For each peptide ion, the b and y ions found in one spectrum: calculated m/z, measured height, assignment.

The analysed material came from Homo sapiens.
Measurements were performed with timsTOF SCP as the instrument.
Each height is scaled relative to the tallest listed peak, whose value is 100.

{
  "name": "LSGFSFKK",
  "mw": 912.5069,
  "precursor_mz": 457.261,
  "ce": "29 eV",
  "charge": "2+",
  "Mz": [275.208,422.276,509.308,656.377,713.398,767.409,800.430],
  "abundance": [92,73,87,16,100,95,100],
  "label": ["y2","y3","y4","y5","y6","b7","y7"]
}

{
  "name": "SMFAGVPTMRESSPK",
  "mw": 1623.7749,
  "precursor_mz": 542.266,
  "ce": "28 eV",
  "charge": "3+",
  "Mz": [366.148,418.230,516.761,566.295,594.806,630.324,703.858,834.414,1032.514],
  "abundance": [43,78,100,74,95,70,85,9,34],
  "label": ["b3","y4","y9++","y10++","y11++","y12++","y13++","y7","y9"]
}

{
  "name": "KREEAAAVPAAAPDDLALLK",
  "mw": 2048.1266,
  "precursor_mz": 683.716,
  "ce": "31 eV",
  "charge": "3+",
  "Mz": [260.197,343.185,373.281,378.704,414.246,428.238,442.758,444.318,476.764,478.277,512.283,513.795,547.801,549.314,557.402,583.320,597.840,614.326,672.429,685.363,756.400,803.415,855.468,884.509,895.476,952.018,952.521,955.546,1023.558,1026.583,1097.620,1165.632,1194.673],
  "abundance": [34,56,16,42,45,100,47,17,37,28,41,58,77,31,26,46,76,21,30,26,27,17,85,42,22,18,27,56,20,42,22,21,40],
  "label": ["y2","b6++","y3","b7++","b3","b8++","y8++","y4","b9++","y9++","b10++","y10++","b11++","y11++","y5","b12++","y12++","b5","y6","b6","b7","b16++","b8","y8","b18++","b19++","b9","y9","b10","y10","y11","b12","y12"]
}

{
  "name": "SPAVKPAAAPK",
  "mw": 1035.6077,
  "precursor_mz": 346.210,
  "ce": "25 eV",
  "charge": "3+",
  "Mz": [244.166,256.129,277.668,315.203,341.716,386.240,391.250,426.769,457.277,475.295,483.293,554.330,682.425,722.420,781.493,793.457],
  "abundance": [68,38,27,21,28,51,32,36,69,19,17,100,41,2,16,12],
  "label": ["y2","b3","y6++","y3","y7++","y4","y8++","y9++","y5","y10++","b5","y6","y7","b8","y8","b9"]
}

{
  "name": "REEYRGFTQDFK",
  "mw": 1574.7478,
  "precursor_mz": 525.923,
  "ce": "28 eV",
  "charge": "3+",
  "Mz": [286.151,294.181,367.683,396.193,409.208,415.194,469.728,520.251,537.267,578.257,581.288,584.281,641.794,715.328],
  "abundance": [33,97,64,40,28,39,54,55,17,17,39,41,100,37],
  "label": ["b2","y2","b5++","b6++","y3","b3","b7++","b8++","y4","b4","y9++","b9++","b10++","b11++"]
}

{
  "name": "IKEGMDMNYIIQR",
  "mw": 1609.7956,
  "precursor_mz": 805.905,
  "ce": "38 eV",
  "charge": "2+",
  "Mz": [242.186,416.262,428.250,692.409,1240.581],
  "abundance": [100,38,72,53,67],
  "label": ["b2","y3","b4","y5","y10"]
}

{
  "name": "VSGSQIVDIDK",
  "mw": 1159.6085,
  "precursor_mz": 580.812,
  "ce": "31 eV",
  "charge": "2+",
  "Mz": [262.140,331.161,375.224,459.220,490.251,572.304,589.319,671.372,702.403,786.399,830.462,899.483,917.494,974.515,1061.547],
  "abundance": [32,53,46,49,56,51,59,29,100,11,28,31,34,39,52],
  "label": ["y2","b4","y3","b5","y4","b6","y5","b7","y6","b8","y7","b9","y8","y9","y10"]
}

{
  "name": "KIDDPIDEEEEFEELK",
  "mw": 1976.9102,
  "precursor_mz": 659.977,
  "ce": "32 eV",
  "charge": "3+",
  "Mz": [260.197,389.239,463.727,472.240,518.282,528.248,569.293,665.350,682.377,753.846,794.393,797.404,868.873,923.436,926.447,1052.478,1184.532],
  "abundance": [39,53,51,72,36,100,55,16,41,47,39,45,26,35,11,44,38],
  "label": ["y2","y3","b8++","b4","y4","b9++","b5","y5","b6","y12++","y6","b7","y14++","y7","b8","y8","b10"]
}

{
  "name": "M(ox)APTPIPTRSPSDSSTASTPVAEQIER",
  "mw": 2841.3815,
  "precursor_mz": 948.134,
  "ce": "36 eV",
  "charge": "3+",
  "Mz": [417.180,471.256,521.780,545.304,626.821,627.317,674.347,684.335,694.854,745.384,771.367,795.884,821.891,825.417,839.400,857.409,900.925,941.505,951.449,1042.553,1085.028,1108.543,1129.585,1200.622,1213.612,1301.670,1388.702],
  "abundance": [54,91,100,44,48,66,46,52,48,31,52,31,14,72,48,50,21,81,66,36,67,45,36,17,23,29,48],
  "label": ["b4","y8++","y9++","y4","b12++","b6","y5","b13++","y13++","y6","b15++","y15++","b16++","b8","y16++","b17++","b18++","y8","b19++","y9","b22++","y21++","y10","y11","y23++","y12","y13"]
}

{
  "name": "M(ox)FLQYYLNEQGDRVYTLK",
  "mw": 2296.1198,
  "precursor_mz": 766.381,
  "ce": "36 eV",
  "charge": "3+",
  "Mz": [260.197,295.111,361.245,408.195,524.308,536.254,661.839,699.317,718.381,779.477,799.912,881.444,887.417,945.473,951.526,1002.015,1075.549,1322.670],
  "abundance": [25,80,27,98,20,100,49,16,37,46,36,49,19,46,20,27,45,25],
  "label": ["y2","b2","y3","b3","y4","b4","y11++","b5","y12++","y6","y13++","y14++","b14++","y15++","y8","y16++","y17++","y11"]
}

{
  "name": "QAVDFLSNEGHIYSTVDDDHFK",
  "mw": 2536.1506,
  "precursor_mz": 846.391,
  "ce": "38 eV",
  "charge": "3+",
  "Mz": [294.181,299.171,414.198,431.240,546.267,561.267,599.778,656.320,661.294,674.351,776.321,831.873,875.389,888.895,932.411,976.437,988.953,1062.487,1063.469,1120.000,1169.535,1205.053,1226.532],
  "abundance": [50,50,37,98,47,34,92,46,56,70,30,48,33,100,67,62,72,54,36,93,62,72,51],
  "label": ["y2","b3","b4","y3","y4","b5","b11++","b12++","y5","b6","y6","y14++","y7","y15++","y16++","y8","y17++","y18++","y9","y19++","y20++","y21++","y10"]
}

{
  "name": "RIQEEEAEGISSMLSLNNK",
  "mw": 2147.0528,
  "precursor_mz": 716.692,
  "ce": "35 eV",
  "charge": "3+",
  "Mz": [375.199,497.255,521.744,527.294,575.315,621.802,656.336,688.399,785.379,819.439,856.416,906.471,985.458,993.503,1042.480,1163.609],
  "abundance": [66,100,86,95,57,60,31,50,40,42,63,40,46,39,29,6],
  "label": ["y3","y9++","b9++","b4","y5","b11++","b5","y6","b6","y7","b7","y8","b8","y9","b9","y11"]
}